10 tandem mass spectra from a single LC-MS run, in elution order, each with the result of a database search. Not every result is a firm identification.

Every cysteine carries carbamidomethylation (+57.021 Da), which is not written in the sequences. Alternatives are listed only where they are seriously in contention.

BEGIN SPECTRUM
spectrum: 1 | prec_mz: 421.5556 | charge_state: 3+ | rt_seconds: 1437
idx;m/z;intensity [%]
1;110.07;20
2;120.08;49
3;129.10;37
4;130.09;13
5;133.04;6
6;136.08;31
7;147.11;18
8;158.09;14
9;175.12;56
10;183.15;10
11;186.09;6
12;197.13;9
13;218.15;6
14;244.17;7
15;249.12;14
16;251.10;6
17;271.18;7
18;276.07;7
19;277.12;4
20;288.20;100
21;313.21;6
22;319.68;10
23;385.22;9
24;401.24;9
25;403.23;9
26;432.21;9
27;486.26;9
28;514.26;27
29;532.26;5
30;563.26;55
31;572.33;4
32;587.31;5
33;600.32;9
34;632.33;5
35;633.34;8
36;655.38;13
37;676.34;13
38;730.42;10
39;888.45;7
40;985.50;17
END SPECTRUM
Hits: {"KKDSQICDLR": "99%"}
Ions assigned:
175.12 y1
288.20 y2
403.23 y3
563.26 y4
676.34 y5
129.10 b2++
587.31 b5
158.09 y1-NH3
271.18 y2-NH3
385.22 y3-H2O
276.07 CD internal
133.04 immonium C(cam)

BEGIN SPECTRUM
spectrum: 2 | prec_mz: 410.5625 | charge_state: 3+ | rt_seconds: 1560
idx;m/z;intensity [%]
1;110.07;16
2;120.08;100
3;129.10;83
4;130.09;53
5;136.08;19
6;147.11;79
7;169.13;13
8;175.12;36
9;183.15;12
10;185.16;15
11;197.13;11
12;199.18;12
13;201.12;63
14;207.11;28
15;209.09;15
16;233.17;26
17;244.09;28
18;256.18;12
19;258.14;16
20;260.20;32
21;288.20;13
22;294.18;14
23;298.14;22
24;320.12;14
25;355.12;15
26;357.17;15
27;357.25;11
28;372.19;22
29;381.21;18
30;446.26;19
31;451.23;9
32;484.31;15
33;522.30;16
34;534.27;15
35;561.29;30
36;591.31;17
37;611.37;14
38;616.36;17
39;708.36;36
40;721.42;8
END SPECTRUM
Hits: {"NKELEDQLIK": "90%"}
Ions assigned:
147.11 y1
260.20 y2
616.36 y5
372.19 b3
129.10 y1-H2O
130.09 y1-NH3
484.31 y4-NH3
357.17 DQL internal

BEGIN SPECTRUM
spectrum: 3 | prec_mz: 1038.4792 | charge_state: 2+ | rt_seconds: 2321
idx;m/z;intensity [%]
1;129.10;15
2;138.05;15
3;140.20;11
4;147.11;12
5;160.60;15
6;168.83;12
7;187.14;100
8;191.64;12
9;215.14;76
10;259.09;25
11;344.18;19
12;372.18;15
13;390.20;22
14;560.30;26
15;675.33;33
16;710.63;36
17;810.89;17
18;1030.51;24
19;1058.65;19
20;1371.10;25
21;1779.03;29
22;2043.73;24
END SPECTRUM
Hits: {"TLEEIDGCQNQIDGLNEK": "90%"}
Ions assigned:
147.11 y1
390.20 y3
560.30 y5
675.33 y6
1030.51 y9
215.14 b2
344.18 b3
129.10 y1-H2O
187.14 a2
259.09 EE internal
372.18 LEE internal

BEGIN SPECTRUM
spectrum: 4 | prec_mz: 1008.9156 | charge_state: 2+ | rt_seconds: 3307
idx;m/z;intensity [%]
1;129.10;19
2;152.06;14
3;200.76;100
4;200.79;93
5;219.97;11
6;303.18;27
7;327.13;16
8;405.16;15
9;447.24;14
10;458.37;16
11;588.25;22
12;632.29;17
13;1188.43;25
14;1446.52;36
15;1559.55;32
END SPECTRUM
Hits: {"SALDAIEESCSFCEDQR": "60%"}
Ions assigned:
303.18 y2
1188.43 y9
1446.52 y11

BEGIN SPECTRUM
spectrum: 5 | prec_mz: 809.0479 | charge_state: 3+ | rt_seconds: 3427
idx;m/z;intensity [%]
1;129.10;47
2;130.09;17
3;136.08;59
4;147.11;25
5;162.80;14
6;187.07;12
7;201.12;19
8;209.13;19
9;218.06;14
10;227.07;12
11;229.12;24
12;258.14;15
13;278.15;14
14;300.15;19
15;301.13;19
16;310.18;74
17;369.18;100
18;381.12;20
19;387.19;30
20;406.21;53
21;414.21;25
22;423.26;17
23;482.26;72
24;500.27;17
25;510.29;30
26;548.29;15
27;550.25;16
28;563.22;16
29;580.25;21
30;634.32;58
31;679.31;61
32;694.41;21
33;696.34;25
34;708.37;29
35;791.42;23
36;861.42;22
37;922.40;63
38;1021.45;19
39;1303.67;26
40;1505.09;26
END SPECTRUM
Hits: {"ENHAQVQDVGEDLEQVEVMQK": "90%"}
Ions assigned:
147.11 y1
406.21 y3
634.32 y5
580.25 b5
679.31 b6
922.40 b8
129.10 y1-H2O
130.09 y1-NH3
258.14 y2-NH3
227.07 b2-NH3
563.22 b5-NH3

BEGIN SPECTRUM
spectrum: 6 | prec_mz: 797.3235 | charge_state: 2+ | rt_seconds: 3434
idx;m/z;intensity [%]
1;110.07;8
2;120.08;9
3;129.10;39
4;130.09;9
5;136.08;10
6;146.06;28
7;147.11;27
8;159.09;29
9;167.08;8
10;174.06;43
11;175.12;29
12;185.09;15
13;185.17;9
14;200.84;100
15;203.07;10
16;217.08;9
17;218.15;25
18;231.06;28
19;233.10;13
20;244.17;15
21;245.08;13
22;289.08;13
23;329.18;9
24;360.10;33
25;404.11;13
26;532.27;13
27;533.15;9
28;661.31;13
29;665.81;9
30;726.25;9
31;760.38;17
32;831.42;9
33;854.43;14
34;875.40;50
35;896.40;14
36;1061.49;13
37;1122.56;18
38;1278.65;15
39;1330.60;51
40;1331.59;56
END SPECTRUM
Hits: {"(+42.01)-MDDEWDVENAEAK": "99%"}
Ions assigned:
147.11 y1
218.15 y2
532.27 y5
661.31 y6
760.38 y7
875.40 y8
1061.49 y9
174.06 b1
289.08 b2
404.11 b3
533.15 b4
129.10 y1-H2O
130.09 y1-NH3
329.18 y3-H2O
146.06 a1
360.10 DDE internal
159.09 immonium W

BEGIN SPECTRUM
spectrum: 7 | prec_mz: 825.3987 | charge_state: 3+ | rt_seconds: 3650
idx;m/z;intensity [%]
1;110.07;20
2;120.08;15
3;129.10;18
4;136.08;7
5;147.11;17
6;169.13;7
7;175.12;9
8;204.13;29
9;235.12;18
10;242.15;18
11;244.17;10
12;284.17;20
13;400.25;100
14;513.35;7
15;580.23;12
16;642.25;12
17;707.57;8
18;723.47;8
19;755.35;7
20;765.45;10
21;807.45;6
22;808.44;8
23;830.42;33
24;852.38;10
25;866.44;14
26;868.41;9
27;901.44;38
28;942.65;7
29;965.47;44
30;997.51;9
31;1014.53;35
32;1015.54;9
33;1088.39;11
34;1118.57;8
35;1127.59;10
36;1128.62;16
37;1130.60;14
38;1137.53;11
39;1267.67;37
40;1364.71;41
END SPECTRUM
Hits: {"LQCCPTSDGSAAVILANADFVHK": "90%"}
Ions assigned:
147.11 y1
284.17 y2
830.42 y7
901.44 y8
1014.53 y9
242.15 b2
129.10 y1-H2O
997.51 y9-NH3
110.07 immonium H
120.08 immonium F

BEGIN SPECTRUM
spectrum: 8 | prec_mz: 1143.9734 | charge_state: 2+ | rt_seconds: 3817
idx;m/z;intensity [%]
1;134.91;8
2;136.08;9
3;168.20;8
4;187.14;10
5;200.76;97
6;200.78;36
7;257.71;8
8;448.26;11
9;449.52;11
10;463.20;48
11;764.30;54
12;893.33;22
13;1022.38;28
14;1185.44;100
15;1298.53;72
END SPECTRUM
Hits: {"TLDETENWLYEEGEDCQR": "90%"}
Ions assigned:
463.20 y3
764.30 y6
893.33 y7
1022.38 y8
1185.44 y9
1298.53 y10
187.14 a2
136.08 immonium Y

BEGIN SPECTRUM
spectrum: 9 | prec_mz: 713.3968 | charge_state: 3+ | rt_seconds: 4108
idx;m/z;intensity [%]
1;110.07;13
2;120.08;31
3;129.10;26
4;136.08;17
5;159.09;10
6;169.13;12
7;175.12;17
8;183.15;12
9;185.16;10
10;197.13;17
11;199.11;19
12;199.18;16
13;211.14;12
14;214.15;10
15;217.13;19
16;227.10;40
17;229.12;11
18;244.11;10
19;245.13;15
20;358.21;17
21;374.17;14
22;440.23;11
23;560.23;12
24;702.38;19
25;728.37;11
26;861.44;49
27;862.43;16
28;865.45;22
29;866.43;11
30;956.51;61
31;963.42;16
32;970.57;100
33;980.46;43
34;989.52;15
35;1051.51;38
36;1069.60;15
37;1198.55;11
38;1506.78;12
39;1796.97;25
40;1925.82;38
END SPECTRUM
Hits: {"LLDPNRVNFLPLQQEVSR": "60%"}
Ions assigned:
175.12 y1
956.51 y8
1796.97 y15
1069.60 b9
728.37 y6-H2O
199.18 a2
358.21 FLP internal
120.08 immonium F

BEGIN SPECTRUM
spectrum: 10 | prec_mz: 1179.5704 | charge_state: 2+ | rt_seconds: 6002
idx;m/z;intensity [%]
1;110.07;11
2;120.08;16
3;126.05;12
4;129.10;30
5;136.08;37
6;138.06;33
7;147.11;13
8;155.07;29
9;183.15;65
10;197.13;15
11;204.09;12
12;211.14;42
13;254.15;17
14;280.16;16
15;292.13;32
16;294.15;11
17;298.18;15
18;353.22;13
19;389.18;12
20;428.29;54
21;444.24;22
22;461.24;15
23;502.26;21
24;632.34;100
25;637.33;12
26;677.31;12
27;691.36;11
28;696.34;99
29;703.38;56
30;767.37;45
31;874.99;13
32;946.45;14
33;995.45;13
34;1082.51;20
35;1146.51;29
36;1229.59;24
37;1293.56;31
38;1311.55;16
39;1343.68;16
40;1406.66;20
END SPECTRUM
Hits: {"ISSPIYQYLFSYEAPTGFM(+15.99)K": "90%"}
Ions assigned:
147.11 y1
294.15 y2
696.34 y6
767.37 y7
1146.51 y10
1293.56 y11
1406.66 y12
129.10 y1-H2O
632.34 y6-CH4SO
703.38 y7-CH4SO
1082.51 y10-CH4SO
1229.59 y11-CH4SO
280.16 SPI-H2O internal
298.18 SPI internal
461.24 SPIY internal
502.26 PIYQ internal
120.08 immonium F
136.08 immonium Y

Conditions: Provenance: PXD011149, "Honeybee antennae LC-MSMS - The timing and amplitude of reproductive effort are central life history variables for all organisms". The sample was prepared from Apis mellifera. Cleavage enzyme: trypsin. The experiment used Q Exactive as its mass spectrometer.